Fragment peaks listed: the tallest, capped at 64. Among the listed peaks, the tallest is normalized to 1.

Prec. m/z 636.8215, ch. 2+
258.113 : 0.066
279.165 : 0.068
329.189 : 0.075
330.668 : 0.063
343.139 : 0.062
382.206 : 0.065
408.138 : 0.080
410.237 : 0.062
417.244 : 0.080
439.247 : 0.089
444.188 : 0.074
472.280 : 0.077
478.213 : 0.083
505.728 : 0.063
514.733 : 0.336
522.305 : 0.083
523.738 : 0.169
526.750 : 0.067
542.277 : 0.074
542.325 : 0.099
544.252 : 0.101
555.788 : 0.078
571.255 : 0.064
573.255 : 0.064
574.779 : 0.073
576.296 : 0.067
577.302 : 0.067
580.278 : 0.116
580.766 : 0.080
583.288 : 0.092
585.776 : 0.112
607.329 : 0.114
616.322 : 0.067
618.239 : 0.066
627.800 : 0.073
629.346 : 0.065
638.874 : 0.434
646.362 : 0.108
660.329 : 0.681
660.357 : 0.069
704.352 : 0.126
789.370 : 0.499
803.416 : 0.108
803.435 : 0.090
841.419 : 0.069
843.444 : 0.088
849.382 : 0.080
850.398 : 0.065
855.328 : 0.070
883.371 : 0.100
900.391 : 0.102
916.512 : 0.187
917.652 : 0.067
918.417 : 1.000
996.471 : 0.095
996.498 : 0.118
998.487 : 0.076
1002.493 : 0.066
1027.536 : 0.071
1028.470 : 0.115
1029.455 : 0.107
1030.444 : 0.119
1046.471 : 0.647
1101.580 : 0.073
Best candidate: LLQEENEELR - almost certain, 99%
Formula: C53H89N15O21
Error: -5.7 ppm
Matched intensity: 42%
Bonds covered: 6 of 9
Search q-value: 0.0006
Protein match: Tight junction-associated protein 1 (TJAP1, Q5JTD0)
Neutral mass: 1271.628 Da
Order not fixed by the main ion series: N6-E7, E8-R10
Peak identities: 330.668 -> y5++, 417.244 -> y3, 514.733 -> y8-H2O++, 523.738 -> y8++, 580.278 -> y9++, 660.329 -> y5, 789.370 -> y6, 918.417 -> y7, 1046.471 -> y8

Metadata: organism=Homo sapiens. Sample conditions: material: esophagogastric junction tissue. Enzyme: trypsin. These spectra were measured on autoflex.